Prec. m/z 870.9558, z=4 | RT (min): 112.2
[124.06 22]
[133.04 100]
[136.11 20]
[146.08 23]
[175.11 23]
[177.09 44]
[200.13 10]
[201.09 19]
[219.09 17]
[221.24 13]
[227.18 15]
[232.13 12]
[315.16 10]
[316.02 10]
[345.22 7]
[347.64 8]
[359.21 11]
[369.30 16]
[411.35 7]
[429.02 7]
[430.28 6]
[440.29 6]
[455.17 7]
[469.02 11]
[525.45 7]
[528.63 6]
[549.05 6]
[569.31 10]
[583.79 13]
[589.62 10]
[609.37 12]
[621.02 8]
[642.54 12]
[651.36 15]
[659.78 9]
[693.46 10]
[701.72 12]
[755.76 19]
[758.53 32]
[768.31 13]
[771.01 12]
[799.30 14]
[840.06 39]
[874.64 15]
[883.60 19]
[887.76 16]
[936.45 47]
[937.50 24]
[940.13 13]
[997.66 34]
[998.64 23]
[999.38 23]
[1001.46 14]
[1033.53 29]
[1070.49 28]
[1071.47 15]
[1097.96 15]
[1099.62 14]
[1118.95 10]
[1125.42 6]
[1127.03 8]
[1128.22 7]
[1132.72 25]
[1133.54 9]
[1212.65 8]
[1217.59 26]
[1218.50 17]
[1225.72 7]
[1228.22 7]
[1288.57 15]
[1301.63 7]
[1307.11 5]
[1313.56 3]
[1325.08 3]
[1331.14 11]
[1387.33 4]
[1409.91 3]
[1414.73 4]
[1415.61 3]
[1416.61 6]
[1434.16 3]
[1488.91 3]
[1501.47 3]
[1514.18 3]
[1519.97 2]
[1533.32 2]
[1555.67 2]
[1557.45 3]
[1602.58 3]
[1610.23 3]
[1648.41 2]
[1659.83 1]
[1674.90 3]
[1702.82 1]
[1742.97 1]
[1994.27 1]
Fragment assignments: 175.11 is y1+ +R; 232.13 is y2+ +G; 369.30 is y3+ +H; 569.31 is y5+ +SL; 799.30 is y7+ +TE; 999.38 is y9+ +EA; 1070.49 is y10+ +A; 1217.59 is y11+ +F; 609.37 is y11++; 1288.57 is y12+ +A; 1416.61 is y13+ +Q; 221.24 is b4++; 1301.63 is b11+; 651.36 is b11++; 758.53 is b13++ +TL; 840.06 is b14++ +Y; 883.60 is b15++ +S; 589.62 is b15+++; 940.13 is b16++ +L; 997.66 is b17++ +D; 1033.53 is b18++ +A; 1132.72 is b20++ +QA; 874.64 is b15-H2O++; 200.13 is a2+; 136.11 is Y immonium; 1071.47 is y10+ isotope; 1218.50 is y11+ isotope
Matches: {"RAVNRFMLLLSTLYSLDAQAFAEATESLHGR": "99%"}
Elemental formula: C154H246N44O46S
Calculated mass: 3479.7984 Da
Share of listed intensity explained: 40%
Neutral mass: 3479.794 Da
Order not shown by the fragments: R1-N4, R5-S11, T12-L13, E23-A24, T25-E26, S27-L28

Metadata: Proteolytic enzyme: trypsin. Acquisition: HCD on Orbitrap Fusion. Fragments were measured at unit resolution, so match them within 0.5 m/z.